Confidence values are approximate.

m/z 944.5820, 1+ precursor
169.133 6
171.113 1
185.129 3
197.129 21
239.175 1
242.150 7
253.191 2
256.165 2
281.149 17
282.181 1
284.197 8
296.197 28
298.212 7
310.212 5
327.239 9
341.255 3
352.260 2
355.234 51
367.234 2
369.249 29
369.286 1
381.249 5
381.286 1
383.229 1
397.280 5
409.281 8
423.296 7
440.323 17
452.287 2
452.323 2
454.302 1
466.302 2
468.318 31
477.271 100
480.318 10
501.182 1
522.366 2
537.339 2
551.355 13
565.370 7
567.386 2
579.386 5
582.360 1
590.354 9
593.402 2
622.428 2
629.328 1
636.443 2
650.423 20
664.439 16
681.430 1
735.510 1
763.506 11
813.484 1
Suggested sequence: IAVALPVVY, 95%
Molecular formula: C47H77N9O11; Matched intensity: 73%; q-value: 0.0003; Source protein: S-geranylgeranyl-glutathione receptor P2RY8 (P2RY8, Q86VZ1); Taxon: Homo sapiens; Measured neutral mass: 943.575 Da
Fragment annotation: 169.133 = int. PV-CO; 171.113 = int. AV; 185.129 = b2; 197.129 = int. PV; 242.150 = int. AVA; 281.149 = y2; 282.181 = int. ALP; 284.197 = b3; 296.197 = int. PVV; 310.212 = int. LPV; 327.239 = a4; 355.234 = b4; 381.249 = int. VALP; 409.281 = int. LPVV; 440.323 = a5; 468.318 = b5; 477.271 = y4; 565.370 = b6; 590.354 = y5; 636.443 = a7; 664.439 = b7; 735.510 = a8; 763.506 = b8

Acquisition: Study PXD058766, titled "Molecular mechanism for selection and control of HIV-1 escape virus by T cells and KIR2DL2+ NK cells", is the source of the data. The study's record names Homo sapiens and Human immunodeficiency virus 1. Sample conditions: strain: CD4.221-C*12:02; material: B lymphoblastoid cells; treatment: HIV-1 NL4-3 PolV472A infection; genotype: virus Pol V472A mutant; time: 3 days post infection; extract: HLA class I peptides (W6/32 immunoprecipitation); fraction: even fraction pool. Data were acquired on peptides that had not been treated with a protease. Measurements were performed with Q Exactive HF as the instrument.